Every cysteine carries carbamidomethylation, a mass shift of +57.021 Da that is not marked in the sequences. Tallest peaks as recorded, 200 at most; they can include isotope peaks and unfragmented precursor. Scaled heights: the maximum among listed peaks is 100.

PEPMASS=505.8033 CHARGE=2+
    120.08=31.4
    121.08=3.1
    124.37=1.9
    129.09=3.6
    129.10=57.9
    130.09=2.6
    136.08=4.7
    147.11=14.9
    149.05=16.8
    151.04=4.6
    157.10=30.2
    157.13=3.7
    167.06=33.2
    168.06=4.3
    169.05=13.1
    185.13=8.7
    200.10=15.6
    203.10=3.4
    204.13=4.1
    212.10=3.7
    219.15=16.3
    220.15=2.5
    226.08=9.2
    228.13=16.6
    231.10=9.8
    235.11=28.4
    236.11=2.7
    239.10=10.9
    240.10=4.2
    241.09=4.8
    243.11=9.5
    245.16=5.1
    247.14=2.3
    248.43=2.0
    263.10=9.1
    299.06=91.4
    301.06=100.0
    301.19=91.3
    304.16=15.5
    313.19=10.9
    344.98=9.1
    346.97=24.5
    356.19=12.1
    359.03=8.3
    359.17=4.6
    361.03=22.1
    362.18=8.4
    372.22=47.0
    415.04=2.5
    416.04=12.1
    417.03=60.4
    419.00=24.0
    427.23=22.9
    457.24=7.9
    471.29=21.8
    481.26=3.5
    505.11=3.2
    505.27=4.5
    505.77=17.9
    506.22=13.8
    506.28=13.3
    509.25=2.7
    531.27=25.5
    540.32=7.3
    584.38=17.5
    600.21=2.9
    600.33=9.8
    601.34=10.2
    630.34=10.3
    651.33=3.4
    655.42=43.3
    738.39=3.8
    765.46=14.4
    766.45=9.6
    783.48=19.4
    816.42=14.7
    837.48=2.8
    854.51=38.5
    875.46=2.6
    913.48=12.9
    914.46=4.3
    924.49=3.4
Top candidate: [Carbamyl]-IAQAIVAPGK
Estimated confidence: high, 85%
Calculated monoisotopic mass: 1009.5920 Da; Mass error: +0.0 ppm; Bonds covered: 9 of 9; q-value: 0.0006; Observed mass: 1009.592 Da; Order not shown by the fragments: none
Fragment annotation: 147.11 y1, 204.13 y2, 301.19 y3, 372.22 y4, 471.29 y5, 584.38 y6, 655.42 y7, 783.48 y8, 854.51 y9, 157.10 b1, 228.13 b2, 356.19 b3, 427.23 b4, 540.32 b5, 130.09 y1-17, 766.45 y8-17, 837.48 y9-17, 129.10 a1, 313.19 int. QAI

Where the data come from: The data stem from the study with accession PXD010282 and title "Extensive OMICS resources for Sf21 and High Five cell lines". Species listed for the study: Spodoptera frugiperda and Trichoplusia ni. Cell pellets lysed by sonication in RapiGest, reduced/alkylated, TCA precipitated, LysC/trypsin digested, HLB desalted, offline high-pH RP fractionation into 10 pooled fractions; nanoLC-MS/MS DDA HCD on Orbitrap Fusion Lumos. The sample: strain: High Five; material: cells; extract: tryptic peptides, high pH reversed-phase prefractionated; method: MaxQuant Andromeda peak list, HCD FTMS. The protease used was trypsin. Note that fragments of known charge are reported as if singly charged.